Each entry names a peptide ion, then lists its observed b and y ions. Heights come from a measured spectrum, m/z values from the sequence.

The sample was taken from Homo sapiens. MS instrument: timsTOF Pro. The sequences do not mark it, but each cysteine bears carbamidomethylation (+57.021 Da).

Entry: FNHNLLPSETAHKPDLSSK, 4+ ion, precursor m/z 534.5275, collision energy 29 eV
399.178[52](b3) 434.261[83](y4) 513.220[45](b4) 542.293[63](y10 2+) 606.815[48](y11 2+)
626.305[41](b5) 646.341[76](y6) 650.331[45](y12 2+) 698.857[100](y13 2+) 739.389[36](b6)
774.436[6](y7) 911.495[27](y8) 937.492[36](y17 2+) 982.532[40](y9) 1212.622[51](y11)
1299.654[21](y12)

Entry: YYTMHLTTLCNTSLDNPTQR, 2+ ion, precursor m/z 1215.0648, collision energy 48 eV
615.321[38](y5) 696.281[55](b5) 809.365[43](b6) 910.413[18](b7) 930.464[30](y8)
1011.460[64](b8) 1418.669[100](y12)

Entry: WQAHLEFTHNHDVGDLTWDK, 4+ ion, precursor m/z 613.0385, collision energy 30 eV
315.145[46](b2) 386.182[36](b3) 448.219[100](y3) 549.267[41](y4) 650.302[27](y11 2+)
662.351[29](y5) 718.831[41](y12 2+) 758.839[36](b12 2+) 777.378[52](y6) 808.374[85](b13 2+)
834.399[62](y7) 933.468[62](y8) 950.940[66](b16 2+) 1013.484[73](b8) 1048.495[46](y9)

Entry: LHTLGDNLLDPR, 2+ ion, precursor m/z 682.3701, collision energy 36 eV
251.150[56](b2) 272.172[100](y2) 352.198[48](b3) 637.330[30](b6) 727.410[19](y6)
751.373[5](b7) 842.437[32](y7) 864.457[63](b8) 899.458[44](y8) 977.541[24](b9)
1012.542[38](y9) 1092.568[68](b10) 1113.590[42](y10)

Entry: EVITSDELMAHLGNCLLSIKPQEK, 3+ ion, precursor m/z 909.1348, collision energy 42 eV
229.118[78](b2) 342.202[63](b3) 443.250[75](b4) 501.267[46](y4) 742.446[63](y6)
750.416[100](y13 2+) 818.946[66](y14 2+) 829.478[70](y7) 854.464[77](y15 2+) 887.436[69](b8)
919.984[84](y16 2+) 942.562[55](y8) 1055.646[58](y9) 1098.561[48](y19 2+) 1142.077[47](y20 2+)
1192.601[54](y21 2+) 1226.572[23](b11) 1249.143[60](y22 2+)

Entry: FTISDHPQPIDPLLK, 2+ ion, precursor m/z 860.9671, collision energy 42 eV
260.197[84](y2) 470.334[53](y4) 564.266[62](b5) 701.325[100](b6) 795.497[34](y7)
926.437[49](b8) 1020.609[45](y9) 1023.489[47](b9) 1251.600[25](b11) 1461.737[47](b13)

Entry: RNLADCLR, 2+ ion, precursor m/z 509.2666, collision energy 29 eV
448.234[70](y3) 455.272[22](b4) 563.261[44](y4) 570.299[100](b5) 634.298[47](y5)
730.330[48](b6) 747.382[16](y6) 843.414[9](b7) 861.425[50](y7)

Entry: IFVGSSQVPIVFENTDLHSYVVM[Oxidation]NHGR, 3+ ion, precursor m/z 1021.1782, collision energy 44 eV
261.160[81](b2) 417.250[40](b4) 483.242[84](y4) 496.243[99](y8 2+) 504.282[44](b5)
630.278[68](y5) 719.372[73](b7) 818.441[83](b8) 828.414[60](y7) 967.944[95](y16 2+)
1078.510[88](y9) 1122.547[82](y19 2+) 1172.081[100](y20 2+) 1328.653[51](y11) 1351.653[77](y24 2+)
1401.187[72](y25 2+)

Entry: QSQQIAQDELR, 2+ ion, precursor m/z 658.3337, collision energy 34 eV
344.156[60](b3) 417.246[12](y3) 472.215[50](b4) 532.273[32](y4) 656.336[35](b6)
660.331[46](y5) 731.368[100](y6) 844.452[57](y7) 972.511[31](y8) 1100.569[71](y9)
1187.601[25](y10)

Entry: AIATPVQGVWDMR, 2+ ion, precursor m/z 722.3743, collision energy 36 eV
763.356[52](y6) 891.414[45](y7) 1087.535[24](y9) 1188.583[37](y10) 1259.620[100](y11)

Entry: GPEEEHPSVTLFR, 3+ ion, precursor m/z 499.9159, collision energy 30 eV
322.187[38](y2) 410.240[37](y7 2+) 478.769[37](y8 2+) 536.319[43](y4) 607.812[49](y10 2+)
635.388[24](y5) 672.333[55](y11 2+) 679.268[31](b6) 720.859[36](y12 2+) 722.420[47](y6)
819.472[100](y7) 956.531[30](y8) 1085.574[25](y9) 1214.616[16](y10)

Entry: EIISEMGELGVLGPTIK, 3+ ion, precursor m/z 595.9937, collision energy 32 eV
243.134[38](b2) 356.218[15](b3) 443.250[26](b4) 458.297[82](y4) 515.319[82](y5)
572.293[22](b5) 628.403[50](y6) 703.333[27](b6) 727.471[18](y7) 760.355[33](b7)
784.493[100](y8) 889.397[39](b8) 897.577[36](y9) 1059.503[21](b10) 1083.641[11](y11)

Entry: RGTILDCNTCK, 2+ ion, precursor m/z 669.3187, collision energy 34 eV
307.143[76](y2) 656.373[92](b6) 682.265[100](y5) 797.292[75](y6) 816.403[75](b7)
930.446[61](b8) 1031.494[73](b9) 1191.525[81](b10)

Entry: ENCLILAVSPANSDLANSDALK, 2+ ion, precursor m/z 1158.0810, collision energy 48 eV
404.123[74](b3) 517.208[100](b4) 533.293[69](y5) 630.292[90](b5) 718.373[77](y7)
743.376[58](b6) 814.413[81](b7) 913.481[76](b8) 946.484[19](y9) 1000.513[51](b9)
1033.516[81](y10) 1218.596[38](y12) 1282.646[88](b12) 1315.649[41](y13) 1402.681[34](y14)
1501.749[56](y15) 1572.786[50](y16) 1685.870[8](y17)